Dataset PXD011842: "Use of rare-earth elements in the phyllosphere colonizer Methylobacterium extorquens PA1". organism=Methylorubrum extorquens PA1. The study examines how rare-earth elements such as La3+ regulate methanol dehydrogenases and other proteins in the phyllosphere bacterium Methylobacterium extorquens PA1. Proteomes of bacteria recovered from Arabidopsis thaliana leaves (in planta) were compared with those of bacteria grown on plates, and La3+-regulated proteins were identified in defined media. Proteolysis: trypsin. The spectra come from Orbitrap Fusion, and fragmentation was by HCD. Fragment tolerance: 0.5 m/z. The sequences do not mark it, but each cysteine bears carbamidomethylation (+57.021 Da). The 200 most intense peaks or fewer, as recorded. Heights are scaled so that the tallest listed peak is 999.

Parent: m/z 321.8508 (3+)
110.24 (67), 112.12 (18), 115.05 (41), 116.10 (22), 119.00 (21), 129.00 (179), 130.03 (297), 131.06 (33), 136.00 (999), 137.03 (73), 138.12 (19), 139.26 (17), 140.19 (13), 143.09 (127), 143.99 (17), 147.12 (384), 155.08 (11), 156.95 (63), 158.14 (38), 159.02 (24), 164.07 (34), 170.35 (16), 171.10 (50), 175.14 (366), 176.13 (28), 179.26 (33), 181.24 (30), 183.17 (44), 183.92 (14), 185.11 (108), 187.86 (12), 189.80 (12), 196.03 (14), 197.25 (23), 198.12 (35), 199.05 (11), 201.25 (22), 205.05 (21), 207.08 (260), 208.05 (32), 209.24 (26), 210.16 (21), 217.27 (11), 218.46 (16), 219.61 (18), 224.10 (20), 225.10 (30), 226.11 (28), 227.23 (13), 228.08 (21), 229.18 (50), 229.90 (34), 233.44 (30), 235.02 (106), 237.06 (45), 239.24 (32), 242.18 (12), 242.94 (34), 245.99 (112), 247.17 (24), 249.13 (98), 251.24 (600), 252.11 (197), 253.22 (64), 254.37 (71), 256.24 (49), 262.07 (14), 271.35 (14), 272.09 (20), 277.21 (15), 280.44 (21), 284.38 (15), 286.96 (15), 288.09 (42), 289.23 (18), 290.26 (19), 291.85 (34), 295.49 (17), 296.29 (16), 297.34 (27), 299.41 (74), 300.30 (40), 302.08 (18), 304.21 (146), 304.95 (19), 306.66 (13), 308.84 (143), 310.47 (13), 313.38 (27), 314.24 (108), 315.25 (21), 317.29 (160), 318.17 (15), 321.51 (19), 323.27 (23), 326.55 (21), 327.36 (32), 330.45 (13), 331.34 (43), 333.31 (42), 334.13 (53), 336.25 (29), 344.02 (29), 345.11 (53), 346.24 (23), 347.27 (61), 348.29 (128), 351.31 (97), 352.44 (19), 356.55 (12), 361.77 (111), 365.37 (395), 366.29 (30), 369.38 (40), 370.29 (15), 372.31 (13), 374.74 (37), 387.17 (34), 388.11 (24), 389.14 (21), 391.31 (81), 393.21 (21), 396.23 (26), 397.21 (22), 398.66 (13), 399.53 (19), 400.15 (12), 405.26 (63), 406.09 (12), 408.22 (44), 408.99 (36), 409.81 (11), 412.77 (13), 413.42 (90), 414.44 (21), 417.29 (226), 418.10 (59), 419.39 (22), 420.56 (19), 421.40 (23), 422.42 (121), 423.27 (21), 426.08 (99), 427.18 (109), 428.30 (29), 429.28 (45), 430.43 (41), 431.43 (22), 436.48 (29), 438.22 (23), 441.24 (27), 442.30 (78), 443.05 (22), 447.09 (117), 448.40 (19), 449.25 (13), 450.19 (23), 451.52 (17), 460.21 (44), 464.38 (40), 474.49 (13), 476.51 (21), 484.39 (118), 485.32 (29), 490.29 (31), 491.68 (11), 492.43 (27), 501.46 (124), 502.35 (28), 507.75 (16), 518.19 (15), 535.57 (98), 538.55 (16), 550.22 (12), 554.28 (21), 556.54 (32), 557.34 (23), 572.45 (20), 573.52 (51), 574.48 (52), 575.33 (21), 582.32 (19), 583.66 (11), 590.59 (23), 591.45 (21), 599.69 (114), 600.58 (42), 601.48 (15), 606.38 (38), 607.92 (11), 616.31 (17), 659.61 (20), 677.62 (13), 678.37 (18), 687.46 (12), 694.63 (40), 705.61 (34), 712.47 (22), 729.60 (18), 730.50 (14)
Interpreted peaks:
ion	m/z
immonium Y	136.00
y1	175.14
b2	235.02
y4^2	251.24
y5^2	308.84
y2-NH3	314.24
b6^2	317.29
b3	348.29
y6^2	365.37
y3-NH3	413.42
y3-NH3 isotope	414.44
y7^2	447.09
y4	501.46
y4 isotope	502.35
Top candidate: AYIDAVRR
ID confidence: 0.99
Could also be: none
Precursor error: +0.8 ppm; Backbone bonds with an ion: 6 of 7; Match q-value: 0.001; Residues the ladder does not order: A5-V6